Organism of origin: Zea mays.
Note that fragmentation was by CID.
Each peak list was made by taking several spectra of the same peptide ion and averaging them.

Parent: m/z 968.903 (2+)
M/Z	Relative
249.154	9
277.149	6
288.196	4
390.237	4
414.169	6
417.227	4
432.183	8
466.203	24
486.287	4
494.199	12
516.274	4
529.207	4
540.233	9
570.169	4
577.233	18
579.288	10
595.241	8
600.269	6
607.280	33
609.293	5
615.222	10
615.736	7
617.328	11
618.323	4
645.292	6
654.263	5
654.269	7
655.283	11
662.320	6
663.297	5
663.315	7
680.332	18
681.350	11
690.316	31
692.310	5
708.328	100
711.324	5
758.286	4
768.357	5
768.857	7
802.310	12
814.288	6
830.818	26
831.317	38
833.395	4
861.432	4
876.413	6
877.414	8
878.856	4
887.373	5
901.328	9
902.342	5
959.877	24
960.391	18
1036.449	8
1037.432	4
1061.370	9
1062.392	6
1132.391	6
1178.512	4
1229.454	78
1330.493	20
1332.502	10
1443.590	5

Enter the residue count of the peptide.
The peptide is 16 residues long.

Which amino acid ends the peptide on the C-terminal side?
Residue: arginine (R).

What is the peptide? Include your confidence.
YIGC(+57.02)LTPAC(+57.02)SC(+57.02)NYSDR (confident, 99%)

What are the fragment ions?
[(249.154, "a2"), (277.149, "b2"), (432.183, "internal GC(+57.02)LT"), (466.203, "a4"), (494.199, "b4"), (540.233, "y4"), (579.288, "a5"), (607.280, "b5"), (615.222, "y10^2"), (654.269, "y5"), (680.332, "a6"), (690.316, "b6-18"), (708.328, "b6"), (802.310, "y13^2"), (814.288, "y6"), (830.818, "y14^2"), (831.317, "y14^2 isotope"), (876.413, "b8"), (878.856, "y15-17^2"), (887.373, "y15^2"), (901.328, "y7"), (902.342, "y7 isotope"), (959.877, "prec-18^2"), (960.391, "prec-17^2"), (1036.449, "b9"), (1061.370, "y8"), (1132.391, "y9"), (1229.454, "y10"), (1330.493, "y11"), (1443.590, "y12")]

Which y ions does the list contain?
y4, y5, y6, y7, y8, y9, y10, y11, y12, y13, y14 and y15.

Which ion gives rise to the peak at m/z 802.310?
The m/z 802.310 peak is y13^2, meaning the last 13 residues (CLTPACSCNYSDR), charge 2+.